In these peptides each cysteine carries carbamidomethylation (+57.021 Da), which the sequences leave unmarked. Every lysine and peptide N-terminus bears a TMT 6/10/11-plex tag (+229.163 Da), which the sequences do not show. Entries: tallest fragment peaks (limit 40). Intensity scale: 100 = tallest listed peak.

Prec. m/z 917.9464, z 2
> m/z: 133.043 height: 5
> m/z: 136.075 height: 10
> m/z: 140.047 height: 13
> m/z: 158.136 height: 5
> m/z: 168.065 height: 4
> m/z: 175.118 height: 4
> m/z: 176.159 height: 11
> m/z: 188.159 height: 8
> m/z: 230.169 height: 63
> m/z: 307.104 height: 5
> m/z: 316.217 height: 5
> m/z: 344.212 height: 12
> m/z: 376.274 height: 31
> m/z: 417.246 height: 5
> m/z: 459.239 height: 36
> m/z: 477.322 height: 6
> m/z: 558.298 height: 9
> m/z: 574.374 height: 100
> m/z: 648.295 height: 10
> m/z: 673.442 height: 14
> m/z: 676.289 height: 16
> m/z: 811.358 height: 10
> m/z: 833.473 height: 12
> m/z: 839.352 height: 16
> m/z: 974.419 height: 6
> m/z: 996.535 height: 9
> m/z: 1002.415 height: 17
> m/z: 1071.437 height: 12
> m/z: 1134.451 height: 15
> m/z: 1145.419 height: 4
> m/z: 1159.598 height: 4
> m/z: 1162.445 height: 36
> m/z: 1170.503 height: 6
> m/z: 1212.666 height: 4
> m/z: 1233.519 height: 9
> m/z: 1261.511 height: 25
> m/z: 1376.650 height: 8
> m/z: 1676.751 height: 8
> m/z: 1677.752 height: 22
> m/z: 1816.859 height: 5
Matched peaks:
ion	m/z
y(1)	376.274
y(2)	477.322
y(3)	574.374
y(4)	673.442
y(5)	833.473
y(6)	996.535
y(7)	1159.598
y(9)	1376.650
b(1)	344.212
b(2)	459.239
b(4)	676.289
b(5)	839.352
b(6)	1002.415
b(7)	1162.445
b(8)	1261.511
b(7)-NH3	1145.419
a(1)	316.217
a(4)	648.295
a(5)	811.358
a(6)	974.419
a(7)	1134.451
a(8)	1233.519
immonium C(cam)	133.043
immonium Y	136.075
tag ion	230.169
Rank 1: NDGCYYCVPTK
Confidence in the match: 99%
Mods: only the fixed ones
Molecular formula: C74[13C]8H125N17[15N]2O24S2
Precursor error: -0.7 ppm
Share of listed intensity explained: 80%
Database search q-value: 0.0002
Protein: Pituitary tumor-transforming gene 1 protein-interacting protein (NEMVEDRAFT_v1g226759, A7S225)

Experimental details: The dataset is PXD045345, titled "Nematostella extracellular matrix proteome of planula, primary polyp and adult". The sample originates from Nematostella vectensis. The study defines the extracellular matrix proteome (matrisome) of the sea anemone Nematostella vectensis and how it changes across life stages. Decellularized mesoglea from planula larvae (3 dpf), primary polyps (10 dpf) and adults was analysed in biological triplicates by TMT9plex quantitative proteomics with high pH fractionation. Sample details: material: decellularized mesoglea (extracellular matrix). Digestion was done with trypsin. Mass spectrometer used: Q Exactive.